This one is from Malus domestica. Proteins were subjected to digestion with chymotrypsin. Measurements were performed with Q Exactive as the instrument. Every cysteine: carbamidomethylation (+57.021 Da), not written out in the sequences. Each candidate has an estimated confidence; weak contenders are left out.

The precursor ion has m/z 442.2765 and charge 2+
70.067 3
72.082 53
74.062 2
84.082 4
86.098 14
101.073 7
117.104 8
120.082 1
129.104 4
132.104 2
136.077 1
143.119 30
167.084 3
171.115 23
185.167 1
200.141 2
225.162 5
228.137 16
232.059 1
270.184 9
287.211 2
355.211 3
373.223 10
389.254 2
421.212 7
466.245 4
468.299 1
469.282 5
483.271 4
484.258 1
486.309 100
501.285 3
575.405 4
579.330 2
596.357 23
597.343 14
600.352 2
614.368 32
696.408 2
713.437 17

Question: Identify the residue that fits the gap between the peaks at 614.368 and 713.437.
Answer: Subtraction gives 99.069, which matches the residue mass of valine (V) (99.068).

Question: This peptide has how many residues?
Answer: The peptide is 8 residues long.

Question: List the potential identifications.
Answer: GLVQPTRL
Probability correct: 0.99

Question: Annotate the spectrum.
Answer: 486.309: y4, 72.082: Imm-V, 614.368: y5, 143.119: a2, 596.357: y5-H2O, 171.115: b2, 713.437: y6, 228.137: internal VQ, 86.098: Imm-L/I, 597.343: y5-NH3, 270.184: b3, 101.073: Imm-Q, 469.282: y4-NH3, 483.271: internal QPTR, 70.067: Imm-P, 355.211: internal PTR, 389.254: y3, 200.141: internal VQ-CO, 74.062: Imm-T, 132.104: y1, 696.408: y6-NH3, 468.299: y4-H2O